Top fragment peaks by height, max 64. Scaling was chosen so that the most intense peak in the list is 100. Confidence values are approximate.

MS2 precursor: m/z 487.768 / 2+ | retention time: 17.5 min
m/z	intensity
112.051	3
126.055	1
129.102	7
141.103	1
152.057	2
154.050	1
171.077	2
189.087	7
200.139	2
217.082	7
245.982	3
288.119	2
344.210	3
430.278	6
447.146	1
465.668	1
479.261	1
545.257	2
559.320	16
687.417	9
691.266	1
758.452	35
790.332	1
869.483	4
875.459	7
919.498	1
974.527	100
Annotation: 974.527 prec | 758.452 y7 | 559.320 y5 | 687.417 y6 | 217.082 b2 | 189.087 a2 | 430.278 y4 | 869.483 y8-18 | 344.210 y6^2 | 200.139 AK internal | 545.257 b5 | 288.119 b3
Peptide matches: {"SEAKEVRGV": "secure"}
Chemical formula: C40H71N13O15
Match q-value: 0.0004
Protein's organism: Homo sapiens
Precursor neutral mass: 973.521 Da
Order taken from the database: S1-E2, V6-V9

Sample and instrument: Organism: Homo sapiens. Sample details: material: primary tumor tissue (large intestine); clinical group: mucinous adenocarcinoma; extract: HLA class I peptides (W6/32 immunoprecipitation). The peptides were analyzed without enzymatic digestion. What were the spectra measured on? Orbitrap Ascend.